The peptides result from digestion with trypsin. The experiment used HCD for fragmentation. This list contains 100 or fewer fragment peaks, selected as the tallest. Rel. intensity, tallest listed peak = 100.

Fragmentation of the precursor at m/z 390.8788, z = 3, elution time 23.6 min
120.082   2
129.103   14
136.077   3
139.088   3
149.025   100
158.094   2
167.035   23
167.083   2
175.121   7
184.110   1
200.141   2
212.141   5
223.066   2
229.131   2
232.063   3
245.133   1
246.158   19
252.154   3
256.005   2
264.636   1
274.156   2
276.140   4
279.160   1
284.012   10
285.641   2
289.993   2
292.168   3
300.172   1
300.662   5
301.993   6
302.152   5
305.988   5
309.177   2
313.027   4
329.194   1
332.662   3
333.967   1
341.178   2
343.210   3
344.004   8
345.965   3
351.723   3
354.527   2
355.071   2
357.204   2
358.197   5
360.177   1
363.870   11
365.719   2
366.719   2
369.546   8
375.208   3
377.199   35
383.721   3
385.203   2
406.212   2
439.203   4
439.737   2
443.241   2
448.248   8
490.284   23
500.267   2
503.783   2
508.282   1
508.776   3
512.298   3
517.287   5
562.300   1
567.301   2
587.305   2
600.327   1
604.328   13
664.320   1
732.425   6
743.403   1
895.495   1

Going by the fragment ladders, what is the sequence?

The precursor ion at m/z 390.8788 carries charge 3+, so its neutral mass is 1169.615 Da.

We read the y series from the C-terminus, starting from water plus a proton (19.018):
y1 175.121: +156.103 = R
y2 246.158: +71.037 = A
y3 377.199: +131.041 = M
y4 490.284: +113.085 = L/I
y5 604.328: +114.044 = N
y6 732.425: +128.097 = K
y7 895.495: +163.070 = Y
Last y ion to MH+: 275.13 = a gap consistent with F + Q, or K + M(+15.99)

Start at 1.007 (a proton) and follow the b series from the N-terminus:
b2 276.140: +275.133 = a gap consistent with F + Q, or K + M(+15.99)
b3 439.203: +163.063 = Y
b4 567.301: +128.098 = K

These steps get as far as {275.133}YKNLMAR, leaving the gaps open. L stands for leucine or isoleucine, which have the same mass.

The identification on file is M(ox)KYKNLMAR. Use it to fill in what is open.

The gap of 275.133 is M(ox)K, calculated 275.130.
The whole peptide comes to 1169.605 Da, against 1169.615 measured.

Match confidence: firm, 99%
Assigned peaks:
377.199: y3
490.284: y4
246.158: y2
604.328: y5
369.546: precursor-CH4SO³⁺
448.248: y7²⁺
175.121: y1
732.425: y6
212.141: b2-CH4SO
439.203: b3
276.140: b2
375.208: b3-CH4SO
136.077: imm. Y
512.298: y8²⁺
332.662: b5-NH3²⁺
366.719: y6²⁺
385.203: precursor-NH3³⁺
229.131: y2-NH3
341.178: b5²⁺
567.301: b4
503.783: y8-NH3²⁺
439.737: y7-NH3²⁺
158.094: y1-NH3
587.305: y5-NH3
406.212: internal-YKN
664.320: b5-NH3
360.177: y3-NH3
895.495: y7